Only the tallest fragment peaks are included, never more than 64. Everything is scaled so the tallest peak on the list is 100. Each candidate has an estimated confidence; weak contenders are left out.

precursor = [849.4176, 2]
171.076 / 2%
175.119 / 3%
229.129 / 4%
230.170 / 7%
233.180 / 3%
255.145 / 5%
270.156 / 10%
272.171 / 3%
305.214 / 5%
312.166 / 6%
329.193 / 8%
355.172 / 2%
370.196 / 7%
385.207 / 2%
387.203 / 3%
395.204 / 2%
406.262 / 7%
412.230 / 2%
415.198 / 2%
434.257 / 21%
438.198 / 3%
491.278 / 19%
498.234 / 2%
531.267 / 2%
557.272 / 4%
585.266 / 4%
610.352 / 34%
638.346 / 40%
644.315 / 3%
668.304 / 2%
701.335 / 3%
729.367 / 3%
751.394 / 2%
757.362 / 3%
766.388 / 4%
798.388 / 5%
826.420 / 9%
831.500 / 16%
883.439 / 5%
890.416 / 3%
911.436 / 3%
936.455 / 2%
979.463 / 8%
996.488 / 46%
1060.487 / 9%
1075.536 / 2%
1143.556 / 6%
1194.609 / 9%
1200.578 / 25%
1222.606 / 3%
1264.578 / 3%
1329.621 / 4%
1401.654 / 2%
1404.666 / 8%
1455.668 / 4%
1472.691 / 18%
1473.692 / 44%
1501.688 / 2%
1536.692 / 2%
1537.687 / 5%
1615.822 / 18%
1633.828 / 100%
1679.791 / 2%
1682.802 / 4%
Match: (+304.21)-EGFP(+15.99)GPP(+15.99)GFM(+15.99)GPR, 70%
Identified fragments: 175.119 -> y(1); 255.145 -> y(2)-NH3; 272.171 -> y(2); 305.214 -> cleaved tag; 312.166 -> y(3)-NH3; 329.193 -> y(3); 406.262 -> a(1); 412.230 -> y(4)-CH4SO; 415.198 -> FP(+15.99)GP internal; 434.257 -> b(1); 438.198 -> P(+15.99)GPP(+15.99)G internal; 491.278 -> b(2); 585.266 -> P(+15.99)GPP(+15.99)GF internal; 610.352 -> a(3); 638.346 -> b(3); 729.367 -> y(7)-CH4SO; 751.394 -> b(4); 826.420 -> y(8)-CH4SO; 883.439 -> y(9)-CH4SO; 890.416 -> y(8); 996.488 -> y(10)-CH4SO; 1060.487 -> y(10); 1075.536 -> b(8); 1143.556 -> y(11)-CH4SO; 1194.609 -> a(9); 1200.578 -> y(12)-CH4SO; 1222.606 -> b(9); 1264.578 -> y(12)

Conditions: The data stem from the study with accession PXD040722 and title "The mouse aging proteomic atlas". The sample comes from Mus musculus. Conditions of this sample: strain: C57BL/6J; genotype: wild type; mixed in run: ages 6, 15, 24 and 30 months. Digestion enzyme: trypsin. The mass spectrometer used for acquisition was Orbitrap Fusion Lumos.